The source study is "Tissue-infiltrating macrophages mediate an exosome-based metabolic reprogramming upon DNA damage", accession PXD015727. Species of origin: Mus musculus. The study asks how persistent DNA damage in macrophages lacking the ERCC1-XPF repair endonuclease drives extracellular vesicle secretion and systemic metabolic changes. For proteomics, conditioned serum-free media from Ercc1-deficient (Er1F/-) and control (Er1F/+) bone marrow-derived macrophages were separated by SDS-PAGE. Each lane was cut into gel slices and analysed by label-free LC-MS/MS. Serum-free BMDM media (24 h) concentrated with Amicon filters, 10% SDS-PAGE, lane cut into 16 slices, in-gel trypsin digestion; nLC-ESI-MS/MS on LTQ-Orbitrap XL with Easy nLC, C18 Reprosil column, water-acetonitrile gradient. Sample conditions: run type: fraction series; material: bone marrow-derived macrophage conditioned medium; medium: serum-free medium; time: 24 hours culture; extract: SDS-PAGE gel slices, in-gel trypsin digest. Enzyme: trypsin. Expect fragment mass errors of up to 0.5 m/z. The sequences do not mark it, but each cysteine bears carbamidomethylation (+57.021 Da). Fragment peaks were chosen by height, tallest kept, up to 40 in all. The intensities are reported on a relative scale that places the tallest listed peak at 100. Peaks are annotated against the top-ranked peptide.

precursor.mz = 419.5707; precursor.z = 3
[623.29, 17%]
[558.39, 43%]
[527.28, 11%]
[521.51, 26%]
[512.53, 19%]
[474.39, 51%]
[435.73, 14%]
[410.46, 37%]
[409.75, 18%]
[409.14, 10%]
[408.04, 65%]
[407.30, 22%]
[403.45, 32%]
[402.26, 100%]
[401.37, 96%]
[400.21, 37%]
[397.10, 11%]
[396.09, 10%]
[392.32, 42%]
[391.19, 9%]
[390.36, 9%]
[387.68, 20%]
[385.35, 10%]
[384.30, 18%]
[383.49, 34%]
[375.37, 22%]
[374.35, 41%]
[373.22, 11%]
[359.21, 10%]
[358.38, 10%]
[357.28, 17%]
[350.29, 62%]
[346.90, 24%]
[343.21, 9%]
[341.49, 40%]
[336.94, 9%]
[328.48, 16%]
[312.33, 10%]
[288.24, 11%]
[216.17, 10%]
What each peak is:
288.24 → y2
474.39 → y4
350.29 → y6^2+
408.04 → y7^2+
521.51 → y9^2+
216.17 → b2
558.39 → b5
328.48 → b6^2+
392.32 → b7^2+
435.73 → b8^2+
Possible identities:
  SQKVDPQSVIR | confident, 99%
PTMs: none; Molecular formula: C53H93N17O18; Calculated monoisotopic mass: 1255.6884 Da; Explained intensity: 32%; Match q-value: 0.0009